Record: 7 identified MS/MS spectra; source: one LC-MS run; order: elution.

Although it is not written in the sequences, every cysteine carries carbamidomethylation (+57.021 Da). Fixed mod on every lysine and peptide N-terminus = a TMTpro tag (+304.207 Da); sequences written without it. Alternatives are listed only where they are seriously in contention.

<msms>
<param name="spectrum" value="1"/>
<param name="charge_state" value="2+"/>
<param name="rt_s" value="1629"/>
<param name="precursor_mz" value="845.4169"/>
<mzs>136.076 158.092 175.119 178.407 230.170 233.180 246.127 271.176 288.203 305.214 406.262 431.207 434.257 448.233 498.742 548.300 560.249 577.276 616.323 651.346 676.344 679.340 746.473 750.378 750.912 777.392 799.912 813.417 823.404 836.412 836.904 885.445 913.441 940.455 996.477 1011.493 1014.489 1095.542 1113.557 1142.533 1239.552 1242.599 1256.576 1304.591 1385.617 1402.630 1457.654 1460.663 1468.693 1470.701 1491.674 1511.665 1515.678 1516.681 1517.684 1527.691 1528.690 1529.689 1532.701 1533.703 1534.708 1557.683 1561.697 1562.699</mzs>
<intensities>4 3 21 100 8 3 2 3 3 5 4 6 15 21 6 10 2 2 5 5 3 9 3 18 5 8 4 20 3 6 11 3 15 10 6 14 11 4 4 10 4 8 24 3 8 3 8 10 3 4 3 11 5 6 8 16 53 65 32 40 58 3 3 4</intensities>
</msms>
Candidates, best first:
* ENMAYTVECLR [0.99]
Fragment assignments: 136.08 [immonium Y]; 158.09 [y1-NH3]; 175.12 [y1]; 271.18 [y2-NH3]; 288.20 [y2]; 305.21 [whole tag]; 406.26 [a1]; 431.21 [y3-NH3]; 434.26 [b1]; 448.23 [y3]; 548.30 [b2]; 560.25 [y4-NH3]; 577.28 [y4]; 651.35 [a3]; 676.34 [y5]; 679.34 [b3]; 750.38 [b4]; 777.39 [y6]; 836.41 [prec-H2O^2]; 836.90 [prec-NH3^2]; 885.45 [a5]; 913.44 [b5]; 940.46 [y7]; 996.48 [b6-H2O]; 1011.49 [y8]; 1014.49 [b6]; 1095.54 [b7-H2O]; 1113.56 [b7]; 1142.53 [y9]; 1239.55 [y10-NH3]; 1242.60 [b8]; 1256.58 [y10]; 1402.63 [b9]

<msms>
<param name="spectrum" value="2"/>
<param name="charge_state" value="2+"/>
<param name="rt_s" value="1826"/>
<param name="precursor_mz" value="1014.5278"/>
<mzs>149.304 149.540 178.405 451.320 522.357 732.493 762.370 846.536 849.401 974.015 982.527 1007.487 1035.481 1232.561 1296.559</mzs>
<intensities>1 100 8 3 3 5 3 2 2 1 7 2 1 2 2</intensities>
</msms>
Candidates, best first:
* GGNNDSWM(+15.99)NPLAK [0.90]
Fragment assignments: 451.32 [y1]; 522.36 [y2]; 732.49 [y4]; 762.37 [b5]; 846.54 [y5]; 849.40 [b6]; 982.53 [prec-CH4SO^2]; 1007.49 [a7]; 1035.48 [b7]; 1232.56 [b9-CH4SO]; 1296.56 [b9]

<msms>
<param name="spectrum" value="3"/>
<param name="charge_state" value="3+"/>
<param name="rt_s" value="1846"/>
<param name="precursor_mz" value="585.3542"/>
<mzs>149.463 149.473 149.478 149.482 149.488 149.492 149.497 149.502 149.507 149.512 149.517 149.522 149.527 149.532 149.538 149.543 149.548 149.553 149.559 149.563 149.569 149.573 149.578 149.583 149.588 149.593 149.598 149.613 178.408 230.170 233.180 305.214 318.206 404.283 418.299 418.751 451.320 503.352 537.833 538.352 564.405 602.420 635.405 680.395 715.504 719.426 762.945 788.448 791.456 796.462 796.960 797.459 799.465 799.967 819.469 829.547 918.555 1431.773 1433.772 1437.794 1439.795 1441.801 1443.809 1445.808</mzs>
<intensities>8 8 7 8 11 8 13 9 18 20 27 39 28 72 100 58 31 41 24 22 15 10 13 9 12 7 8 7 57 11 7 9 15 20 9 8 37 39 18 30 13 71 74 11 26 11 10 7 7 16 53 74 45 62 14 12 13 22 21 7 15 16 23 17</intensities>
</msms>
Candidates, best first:
* LFDRPQELK [0.90]
Fragment assignments: 305.21 [whole tag]; 418.30 [b1]; 418.75 [b4^2]; 451.32 [y1]; 537.83 [y6^2]; 564.41 [y2]; 680.40 [b3]; 819.47 [b4-NH3]; 918.56 [y5]

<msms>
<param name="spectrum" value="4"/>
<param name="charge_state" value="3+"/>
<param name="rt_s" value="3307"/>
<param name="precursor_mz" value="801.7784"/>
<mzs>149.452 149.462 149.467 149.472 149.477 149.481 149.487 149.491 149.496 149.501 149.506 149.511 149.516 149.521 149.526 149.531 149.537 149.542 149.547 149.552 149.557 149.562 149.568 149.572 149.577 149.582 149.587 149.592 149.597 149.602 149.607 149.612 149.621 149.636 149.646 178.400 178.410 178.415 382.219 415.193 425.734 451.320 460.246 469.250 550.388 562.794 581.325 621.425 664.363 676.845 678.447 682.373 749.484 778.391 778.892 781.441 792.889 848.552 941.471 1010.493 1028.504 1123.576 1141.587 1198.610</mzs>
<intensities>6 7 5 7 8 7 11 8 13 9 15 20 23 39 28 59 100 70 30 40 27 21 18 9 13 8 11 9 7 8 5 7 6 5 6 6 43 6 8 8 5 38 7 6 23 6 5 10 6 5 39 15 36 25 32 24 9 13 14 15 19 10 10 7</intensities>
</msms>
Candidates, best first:
* EFTVCSIGTANAVAGAVK [0.99]
Fragment assignments: 451.32 [y1]; 550.39 [y2]; 581.33 [b2]; 621.43 [y3]; 664.36 [b3-H2O]; 678.45 [y4]; 682.37 [b3]; 749.48 [y5]; 781.44 [b4]; 848.55 [y6]; 941.47 [b5]; 1010.49 [b6-H2O]; 1028.50 [b6]; 1123.58 [b7-H2O]; 1141.59 [b7]; 1198.61 [b8]

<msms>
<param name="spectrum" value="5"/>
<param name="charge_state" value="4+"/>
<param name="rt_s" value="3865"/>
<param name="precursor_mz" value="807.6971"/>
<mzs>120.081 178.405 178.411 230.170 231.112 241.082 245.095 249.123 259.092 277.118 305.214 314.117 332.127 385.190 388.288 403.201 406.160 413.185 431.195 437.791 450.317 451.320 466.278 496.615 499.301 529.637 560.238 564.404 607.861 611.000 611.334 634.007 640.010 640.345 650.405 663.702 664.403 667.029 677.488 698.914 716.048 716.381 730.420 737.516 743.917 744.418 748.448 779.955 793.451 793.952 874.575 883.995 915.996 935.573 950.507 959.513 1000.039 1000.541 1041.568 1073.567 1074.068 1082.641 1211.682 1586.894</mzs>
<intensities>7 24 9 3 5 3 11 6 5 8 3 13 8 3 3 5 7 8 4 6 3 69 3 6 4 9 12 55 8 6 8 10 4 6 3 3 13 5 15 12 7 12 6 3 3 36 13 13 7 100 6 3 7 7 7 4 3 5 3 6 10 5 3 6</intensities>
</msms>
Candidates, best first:
* KHPNEICVPM(+15.99)SVEFEELLK [0.99]
Fragment assignments: 120.08 [immonium F]; 241.08 [int. EE-H2O]; 245.10 [int. PM(+15.99)]; 249.12 [int. EF-CO]; 259.09 [int. EE]; 277.12 [int. EF]; 305.21 [whole tag]; 314.12 [int. PM(+15.99)S-H2O]; 332.13 [int. PM(+15.99)S]; 406.16 [int. EFE]; 431.20 [int. VPM(+15.99)S]; 437.79 [b2^2]; 451.32 [y1]; 496.62 [b7^3]; 529.64 [b8^3]; 560.24 [int. PM(+15.99)SVE]; 564.40 [y2]; 607.86 [b5^2]; 611.00 [b10^3]; 611.33 [b10^3 M+1]; 640.01 [b11^3]; 640.35 [b11^3 M+1]; 664.40 [b6^2]; 677.49 [y3]; 716.05 [b13^3]; 716.38 [b13^3 M+1]; 737.52 [b1]; 744.42 [b7^2]; 793.95 [b8^2]; 874.58 [b2]; 916.00 [b10^2]; 935.57 [y5]; 950.51 [b11-H2O^2]; 959.51 [b11^2]; 1000.04 [b12-H2O^2]; 1000.54 [b12-NH3^2]; 1073.57 [b13^2]; 1074.07 [b13^2 M+1]; 1082.64 [y6]; 1211.68 [y7]; 1586.89 [b8]

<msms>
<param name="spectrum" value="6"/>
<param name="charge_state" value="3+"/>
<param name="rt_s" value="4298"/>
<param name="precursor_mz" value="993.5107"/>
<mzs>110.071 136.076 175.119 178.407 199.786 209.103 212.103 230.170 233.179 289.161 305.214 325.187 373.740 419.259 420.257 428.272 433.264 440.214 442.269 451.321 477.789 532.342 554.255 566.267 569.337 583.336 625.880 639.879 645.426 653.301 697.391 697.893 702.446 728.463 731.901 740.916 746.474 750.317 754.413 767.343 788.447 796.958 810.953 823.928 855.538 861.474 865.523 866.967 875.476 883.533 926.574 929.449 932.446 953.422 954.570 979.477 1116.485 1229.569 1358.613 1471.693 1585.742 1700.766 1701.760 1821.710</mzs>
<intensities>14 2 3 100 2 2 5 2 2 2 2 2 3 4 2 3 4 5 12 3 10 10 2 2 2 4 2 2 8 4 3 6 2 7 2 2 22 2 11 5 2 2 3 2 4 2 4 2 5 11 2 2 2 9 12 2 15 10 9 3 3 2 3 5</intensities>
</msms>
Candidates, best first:
* NIITHAPNLDNIELYWNSYNNR [0.99]
Fragment assignments: 110.07 [immonium H]; 136.08 [immonium Y]; 175.12 [y1]; 209.10 [int. HA]; 212.10 [int. PN]; 289.16 [y2]; 305.21 [whole tag]; 325.19 [int. PNL]; 419.26 [b1]; 433.26 [b5-H2O^2]; 440.21 [int. PNLD]; 442.27 [b5^2]; 477.79 [b6^2]; 532.34 [b2]; 554.26 [int. PNLDN]; 566.27 [y4]; 583.34 [b8^2]; 639.88 [b9^2]; 645.43 [b3]; 653.30 [y5]; 697.39 [b10^2]; 697.89 [b10^2 M+1]; 728.46 [b4-H2O]; 746.47 [b4]; 750.32 [y6-NH3]; 754.41 [b11^2]; 767.34 [y6]; 810.95 [b12^2]; 855.54 [a5]; 865.52 [b5-H2O]; 866.97 [b13-NH3^2]; 875.48 [b13^2]; 883.53 [b5]; 926.57 [a6]; 953.42 [y7]; 954.57 [b6]; 1116.49 [y8]; 1229.57 [y9]; 1358.61 [y10]; 1471.69 [y11]; 1585.74 [y12]; 1700.77 [y13]; 1701.76 [y13 M+1]

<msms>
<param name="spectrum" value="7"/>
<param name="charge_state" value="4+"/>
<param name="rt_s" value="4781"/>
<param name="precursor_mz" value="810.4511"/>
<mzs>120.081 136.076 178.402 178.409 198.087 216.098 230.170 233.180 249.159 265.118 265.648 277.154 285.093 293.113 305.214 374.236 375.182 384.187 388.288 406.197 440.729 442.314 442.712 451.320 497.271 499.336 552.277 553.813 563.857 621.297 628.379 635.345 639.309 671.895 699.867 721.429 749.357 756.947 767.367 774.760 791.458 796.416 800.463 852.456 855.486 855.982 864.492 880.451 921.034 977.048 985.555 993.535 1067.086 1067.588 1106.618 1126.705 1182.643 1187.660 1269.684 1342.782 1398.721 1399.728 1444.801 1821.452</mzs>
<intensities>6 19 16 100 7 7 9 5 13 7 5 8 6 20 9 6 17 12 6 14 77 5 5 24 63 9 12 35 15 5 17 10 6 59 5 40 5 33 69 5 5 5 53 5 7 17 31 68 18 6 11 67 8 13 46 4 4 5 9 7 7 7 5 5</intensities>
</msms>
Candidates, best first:
* SCSQLLLYELQSAVSEENKK [0.99]
Fragment assignments: 136.08 [immonium Y]; 198.09 [int. SQ-H2O]; 216.10 [int. SQ]; 249.16 [int. LY-CO]; 265.12 [int. YE-CO]; 277.15 [int. LY]; 293.11 [int. YE]; 305.21 [whole tag]; 406.20 [int. LYE]; 442.31 [y2^2]; 451.32 [y1]; 499.34 [y3^2]; 552.28 [b2]; 563.86 [y4^2]; 621.30 [b3-H2O]; 628.38 [y5^2]; 639.31 [b3]; 671.90 [y6^2]; 721.43 [y7^2]; 749.36 [b4-H2O]; 756.95 [y8^2]; 767.37 [b4]; 791.46 [y9-H2O^2]; 800.46 [y9^2]; 852.46 [a5]; 855.49 [y10-H2O^2]; 855.98 [y10-NH3^2]; 864.49 [y10^2]; 880.45 [b5]; 921.03 [y11^2]; 977.05 [y12-NH3^2]; 985.56 [y12^2]; 993.54 [b6]; 1067.09 [y13^2]; 1067.59 [y13^2 M+1]; 1106.62 [b7]; 1126.71 [y4]; 1269.68 [b8]; 1342.78 [y6]; 1398.72 [b9]; 1399.73 [b9 M+1]

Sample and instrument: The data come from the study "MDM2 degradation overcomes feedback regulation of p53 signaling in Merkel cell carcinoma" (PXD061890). Sample origin: Homo sapiens. Cleavage enzyme: trypsin. MS2 spectra: HCD, acquired on Orbitrap Fusion Lumos.